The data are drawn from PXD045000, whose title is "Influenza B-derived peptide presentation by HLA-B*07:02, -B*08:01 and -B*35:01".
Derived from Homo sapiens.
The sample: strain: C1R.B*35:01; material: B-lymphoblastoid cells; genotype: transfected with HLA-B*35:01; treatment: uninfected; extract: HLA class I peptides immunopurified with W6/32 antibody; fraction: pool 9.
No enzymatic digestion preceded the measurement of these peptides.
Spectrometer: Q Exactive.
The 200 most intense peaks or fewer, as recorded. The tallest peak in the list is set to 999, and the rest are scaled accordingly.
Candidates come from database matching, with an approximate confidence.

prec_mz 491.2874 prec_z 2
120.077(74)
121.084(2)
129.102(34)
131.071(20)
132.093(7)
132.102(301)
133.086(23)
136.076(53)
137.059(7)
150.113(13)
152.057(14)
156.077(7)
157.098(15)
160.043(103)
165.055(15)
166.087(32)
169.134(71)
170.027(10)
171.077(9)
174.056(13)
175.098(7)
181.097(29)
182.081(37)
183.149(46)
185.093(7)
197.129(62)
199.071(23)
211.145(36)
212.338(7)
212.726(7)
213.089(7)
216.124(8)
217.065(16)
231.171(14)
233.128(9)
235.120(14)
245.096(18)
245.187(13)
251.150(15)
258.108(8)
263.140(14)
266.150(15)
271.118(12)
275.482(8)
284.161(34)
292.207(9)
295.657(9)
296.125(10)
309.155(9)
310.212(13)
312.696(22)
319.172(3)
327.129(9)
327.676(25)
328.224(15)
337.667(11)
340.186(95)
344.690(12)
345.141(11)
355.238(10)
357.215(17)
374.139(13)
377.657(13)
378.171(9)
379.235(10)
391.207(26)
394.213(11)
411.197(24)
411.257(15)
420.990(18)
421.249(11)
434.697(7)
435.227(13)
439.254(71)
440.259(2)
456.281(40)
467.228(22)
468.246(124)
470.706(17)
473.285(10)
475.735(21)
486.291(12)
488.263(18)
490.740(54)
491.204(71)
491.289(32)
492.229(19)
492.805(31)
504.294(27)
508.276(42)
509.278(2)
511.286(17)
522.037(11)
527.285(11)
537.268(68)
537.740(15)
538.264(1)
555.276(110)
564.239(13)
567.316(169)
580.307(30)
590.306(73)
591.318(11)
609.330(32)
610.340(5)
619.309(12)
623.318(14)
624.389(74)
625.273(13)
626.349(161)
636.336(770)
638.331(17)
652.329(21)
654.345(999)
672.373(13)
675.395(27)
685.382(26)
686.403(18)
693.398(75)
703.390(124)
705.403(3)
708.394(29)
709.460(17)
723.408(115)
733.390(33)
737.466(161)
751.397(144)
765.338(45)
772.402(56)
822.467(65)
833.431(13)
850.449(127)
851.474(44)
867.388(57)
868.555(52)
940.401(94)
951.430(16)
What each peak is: 132.102 [y1] | 231.171 [y2] | 328.224 [y3] | 197.129 [b2] | 310.212 [b3] | 439.254 [b4] | 567.316 [b5] | 654.345 [b6] | 751.397 [b7] | 292.207 [b3-H2O] | 421.249 [b4-H2O] | 636.336 [b6-H2O] | 733.390 [b7-H2O] | 833.431 [b8-NH3] | 169.134 [a2] | 626.349 [a6] | 723.408 [a7] | 157.098 [internal SP-CO] | 183.149 [internal PL-CO] | 185.093 [internal SP] | 211.145 [internal PL] | 258.108 [internal EQ] | 266.150 [internal SPV-H2O] | 284.161 [internal SPV] | 327.129 [internal EQS-H2O] | 340.186 [internal PLE] | 345.141 [internal EQS] | 468.246 [internal PLEQ] | 555.276 [internal PLEQS] | 652.329 [internal PLEQSP] | 440.259 [b4 iso1]
Proposed sequence: VPLEQSPVL
Est. probability: 95%
Other candidates: n/a
PTMs: none; Monoisotopic mass: 980.5542 Da; Matched intensity: 55%; Backbone bonds with an ion: 7 of 8; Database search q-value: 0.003; Protein's organism: Homo sapiens; Observed mass: 980.560 Da; Order taken from the database: V1-P2